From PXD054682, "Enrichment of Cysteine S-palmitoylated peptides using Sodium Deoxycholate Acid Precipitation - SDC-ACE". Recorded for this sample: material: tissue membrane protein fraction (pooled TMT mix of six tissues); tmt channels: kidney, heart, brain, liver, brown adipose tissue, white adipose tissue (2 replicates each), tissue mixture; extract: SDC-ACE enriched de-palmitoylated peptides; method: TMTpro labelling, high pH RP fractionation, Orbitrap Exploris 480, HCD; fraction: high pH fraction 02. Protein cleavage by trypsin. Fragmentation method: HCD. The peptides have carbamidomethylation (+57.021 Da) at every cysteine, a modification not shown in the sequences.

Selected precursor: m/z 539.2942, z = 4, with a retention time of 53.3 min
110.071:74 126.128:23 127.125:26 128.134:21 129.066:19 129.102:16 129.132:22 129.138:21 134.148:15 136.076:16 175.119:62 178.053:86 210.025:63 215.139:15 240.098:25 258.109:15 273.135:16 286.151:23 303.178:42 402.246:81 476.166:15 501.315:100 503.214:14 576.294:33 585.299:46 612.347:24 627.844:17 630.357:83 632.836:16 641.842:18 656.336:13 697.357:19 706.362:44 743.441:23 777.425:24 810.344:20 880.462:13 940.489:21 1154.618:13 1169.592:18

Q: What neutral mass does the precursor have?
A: Mass (neutral) 2153.148 Da, computed as (m/z − 1.00728) × 4.

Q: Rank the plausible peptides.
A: EQQKIRQEEIEIEVVQR
How sure: 99%

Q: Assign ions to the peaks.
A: 175.119 [y1], 240.098 [b2-18], 258.109 [b2], 286.151 [y2-17], 303.178 [y2], 402.246 [y3], 501.315 [y4], 576.294 [b9-18^2], 585.299 [b9^2], 612.347 [y5-18], 630.357 [y5], 632.836 [b10-18^2], 641.842 [b10^2], 697.357 [b11-18^2], 706.362 [b11^2], 743.441 [y6], 1169.592 [b9]